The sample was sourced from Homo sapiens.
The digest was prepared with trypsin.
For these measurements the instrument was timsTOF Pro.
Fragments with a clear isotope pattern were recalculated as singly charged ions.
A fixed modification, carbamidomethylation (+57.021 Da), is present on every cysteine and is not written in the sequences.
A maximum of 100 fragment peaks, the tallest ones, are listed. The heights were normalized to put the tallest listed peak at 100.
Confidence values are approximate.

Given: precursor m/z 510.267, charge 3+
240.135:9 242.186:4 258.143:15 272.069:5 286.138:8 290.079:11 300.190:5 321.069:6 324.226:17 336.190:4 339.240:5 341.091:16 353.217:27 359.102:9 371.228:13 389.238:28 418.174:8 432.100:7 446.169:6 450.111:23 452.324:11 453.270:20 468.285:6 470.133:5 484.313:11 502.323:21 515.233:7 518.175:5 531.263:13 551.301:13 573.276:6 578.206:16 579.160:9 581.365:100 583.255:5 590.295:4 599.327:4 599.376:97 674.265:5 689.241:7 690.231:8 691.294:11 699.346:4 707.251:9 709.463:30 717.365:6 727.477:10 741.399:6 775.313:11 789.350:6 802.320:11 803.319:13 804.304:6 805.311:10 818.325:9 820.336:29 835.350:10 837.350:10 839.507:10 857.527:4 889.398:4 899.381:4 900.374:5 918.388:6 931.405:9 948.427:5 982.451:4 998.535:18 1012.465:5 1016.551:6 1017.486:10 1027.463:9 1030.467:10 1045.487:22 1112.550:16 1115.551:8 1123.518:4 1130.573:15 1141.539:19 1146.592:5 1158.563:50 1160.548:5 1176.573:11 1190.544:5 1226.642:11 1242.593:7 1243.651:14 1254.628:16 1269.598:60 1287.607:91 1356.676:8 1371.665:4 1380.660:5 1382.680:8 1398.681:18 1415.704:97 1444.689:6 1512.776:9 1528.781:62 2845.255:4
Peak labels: no ion series assigned
Leading candidate: no peptide assigned